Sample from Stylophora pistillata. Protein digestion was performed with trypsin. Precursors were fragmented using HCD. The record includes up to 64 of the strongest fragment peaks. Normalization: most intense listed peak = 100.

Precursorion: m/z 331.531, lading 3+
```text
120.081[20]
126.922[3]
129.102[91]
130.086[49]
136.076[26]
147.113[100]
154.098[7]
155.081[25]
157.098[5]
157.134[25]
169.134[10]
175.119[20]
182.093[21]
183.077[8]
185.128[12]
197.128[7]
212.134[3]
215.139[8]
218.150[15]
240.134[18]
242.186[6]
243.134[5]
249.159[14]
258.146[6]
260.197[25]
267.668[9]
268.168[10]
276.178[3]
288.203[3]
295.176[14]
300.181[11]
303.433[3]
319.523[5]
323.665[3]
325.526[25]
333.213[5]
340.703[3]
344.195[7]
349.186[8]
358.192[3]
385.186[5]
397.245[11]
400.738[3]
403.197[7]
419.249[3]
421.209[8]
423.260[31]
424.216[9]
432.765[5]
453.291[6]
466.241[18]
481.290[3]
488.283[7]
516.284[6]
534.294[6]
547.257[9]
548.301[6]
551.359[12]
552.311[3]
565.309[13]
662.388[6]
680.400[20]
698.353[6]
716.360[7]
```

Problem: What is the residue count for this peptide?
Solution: Residue count: 8.

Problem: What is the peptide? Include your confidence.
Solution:
  QAIEKYIK	99%

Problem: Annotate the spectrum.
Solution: 147.113 [y1]; 260.197 [y2]; 423.260 [y3]; 212.134 [y3^2]; 551.359 [y4]; 276.178 [y4^2]; 680.400 [y5]; 340.703 [y5^2]; 397.245 [y6^2]; 432.765 [y7^2]; 129.102 [y1-18]; 130.086 [y1-17]; 242.186 [y2-18]; 267.668 [y4-17^2]; 662.388 [y5-18]; 182.093 [b2-18]; 183.077 [b2-17]; 295.176 [b3-18]; 424.216 [b4-18]; 552.311 [b5-18]; 716.360 [b6-17]; 358.192 [b6-18^2]; 325.526 [parent-18^3]; 157.134 [int AI-28]; 185.128 [int AI]; 215.139 [int IE-28]; 240.134 [int EK-18]; 243.134 [int IE]; 258.146 [int EK]; 403.197 [int EKY-18]; 421.209 [int EKY]; 534.294 [int IEKY]; 136.076 [Y immonium]

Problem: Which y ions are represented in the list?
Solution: y1, y2, y3, y4, y5, y6 and y7.

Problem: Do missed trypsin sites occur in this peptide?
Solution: 1; cleavage was missed after K5.

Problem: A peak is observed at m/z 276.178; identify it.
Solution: That's y4^2 at m/z 276.178, in other words the last 4 residues (KYIK), charge 2+.